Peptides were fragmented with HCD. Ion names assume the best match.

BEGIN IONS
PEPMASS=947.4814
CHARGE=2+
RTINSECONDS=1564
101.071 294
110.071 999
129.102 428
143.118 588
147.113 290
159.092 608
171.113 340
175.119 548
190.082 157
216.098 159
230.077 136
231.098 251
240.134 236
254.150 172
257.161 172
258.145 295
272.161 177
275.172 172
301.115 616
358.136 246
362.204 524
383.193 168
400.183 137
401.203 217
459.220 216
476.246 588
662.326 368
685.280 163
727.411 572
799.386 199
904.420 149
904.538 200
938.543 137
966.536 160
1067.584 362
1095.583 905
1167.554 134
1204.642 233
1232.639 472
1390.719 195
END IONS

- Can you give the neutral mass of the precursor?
  1892.948 Da, obtained as 2 × (m/z − 1.00728).

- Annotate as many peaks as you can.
  101.071 = Imm-Q, 110.071 = Imm-H, 129.102 = y1-H2O, 143.118 = a2, 147.113 = y1, 159.092 = Imm-W, 171.113 = b2, 216.098 = int(SQ), 231.098 = int(TE), 240.134 = int(PAA), 254.150 = b3-H2O, 257.161 = y2-H2O, 258.145 = y2-NH3, 272.161 = b3, 275.172 = y2, 362.204 = y3, 383.193 = b4-H2O, 401.203 = b4, 459.220 = y4-NH3, 476.246 = y4, 662.326 = y5, 727.411 = b7, 799.386 = y6, 938.543 = a10, 966.536 = b10, 1067.584 = a11, 1095.583 = b11, 1167.554 = y10, 1204.642 = a12, 1232.639 = b12

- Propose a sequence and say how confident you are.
  1. AVTELGRPAAEHWNSQK (prob. 0.99)